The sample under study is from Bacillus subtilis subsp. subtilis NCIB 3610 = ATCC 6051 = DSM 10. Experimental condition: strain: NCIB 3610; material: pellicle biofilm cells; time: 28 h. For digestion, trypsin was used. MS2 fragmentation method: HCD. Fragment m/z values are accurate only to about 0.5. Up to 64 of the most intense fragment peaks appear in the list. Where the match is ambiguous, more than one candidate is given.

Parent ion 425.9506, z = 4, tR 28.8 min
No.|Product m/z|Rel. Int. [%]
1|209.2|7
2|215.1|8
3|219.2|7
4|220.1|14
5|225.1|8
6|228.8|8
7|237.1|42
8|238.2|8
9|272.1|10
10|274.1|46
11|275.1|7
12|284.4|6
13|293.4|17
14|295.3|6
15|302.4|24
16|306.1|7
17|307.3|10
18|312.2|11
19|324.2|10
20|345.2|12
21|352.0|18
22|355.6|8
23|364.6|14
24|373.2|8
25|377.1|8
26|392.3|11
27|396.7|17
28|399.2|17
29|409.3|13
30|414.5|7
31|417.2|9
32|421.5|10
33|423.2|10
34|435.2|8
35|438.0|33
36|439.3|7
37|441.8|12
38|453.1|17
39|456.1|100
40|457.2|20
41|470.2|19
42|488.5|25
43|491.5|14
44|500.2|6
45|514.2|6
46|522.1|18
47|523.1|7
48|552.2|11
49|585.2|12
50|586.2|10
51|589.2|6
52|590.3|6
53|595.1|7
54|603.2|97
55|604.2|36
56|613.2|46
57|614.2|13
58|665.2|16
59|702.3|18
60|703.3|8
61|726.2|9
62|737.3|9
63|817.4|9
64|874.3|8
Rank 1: VHSEC[Carbamidomethyl]LTGDVFGSHR - 99%
Modifications: carbamidomethylation on C5; Elemental formula: C71H109N23O24S; Calculated monoisotopic mass: 1699.7737 Da; Matched intensity: 57%; Protein's organism: Bacillus subtilis; Stretches of unproven order: V1-H2, H14-R15
Peak identities:
456.1 y4
603.2 y5
613.2 b5
237.1 b2
604.2 y5 13C
438.0 y8++
488.5 y9++
457.2 y4 13C
702.3 y6
453.1 b4
399.2 y3
614.2 b5 13C
409.3 y7++
312.2 y2
324.2 b3
307.3 b5++
421.5 p-H2O++++
417.2 y11+++
817.4 y7
726.2 b6
874.3 y8
435.2 b4-H2O
703.3 y6 13C
595.1 b5-H2O
306.1 b3-H2O
500.2 b9++